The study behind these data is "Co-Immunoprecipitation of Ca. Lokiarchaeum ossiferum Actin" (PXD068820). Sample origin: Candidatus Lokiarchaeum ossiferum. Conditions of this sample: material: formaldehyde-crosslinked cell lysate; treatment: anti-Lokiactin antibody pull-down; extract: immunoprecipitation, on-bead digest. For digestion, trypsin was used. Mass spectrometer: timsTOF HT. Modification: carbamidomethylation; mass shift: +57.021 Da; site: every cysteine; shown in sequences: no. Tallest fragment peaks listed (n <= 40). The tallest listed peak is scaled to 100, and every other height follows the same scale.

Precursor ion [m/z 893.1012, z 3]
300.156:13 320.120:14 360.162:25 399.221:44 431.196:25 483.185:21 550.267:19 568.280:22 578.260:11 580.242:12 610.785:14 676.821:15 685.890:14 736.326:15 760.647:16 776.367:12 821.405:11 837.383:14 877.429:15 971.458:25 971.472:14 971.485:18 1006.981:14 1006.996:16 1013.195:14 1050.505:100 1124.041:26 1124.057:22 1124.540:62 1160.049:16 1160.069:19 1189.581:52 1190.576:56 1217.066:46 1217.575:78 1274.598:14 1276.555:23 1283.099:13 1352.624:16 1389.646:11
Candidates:
1. IMDAFSATSINSYYETSGGWHIVK	90%
PTMs: none
Calculated monoisotopic mass: 2676.2530 Da
Precursor error: +10.7 ppm
Intensity explained: 47%
Bonds covered: 8 of 23
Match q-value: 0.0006
Source protein: Ig-like domain-containing protein (NEF87_000686, A0ABY6HPE0)
Location: 155-178
Precursor neutral mass: 2676.282 Da
Order not fixed by the main ion series: I1-M2, I10-K24
Fragment annotation: 1050.51 -> y19²⁺; 1217.58 -> y22²⁺ iso1; 1124.54 -> y20²⁺ iso1; 1217.07 -> y22²⁺; 1124.04 -> y20²⁺; 431.20 -> b4; 360.16 -> b3; 550.27 -> a5; 1007.00 -> y18²⁺; 877.43 -> y15²⁺; 736.33 -> b7; 971.47 -> y17²⁺; 837.38 -> b8; 578.26 -> b5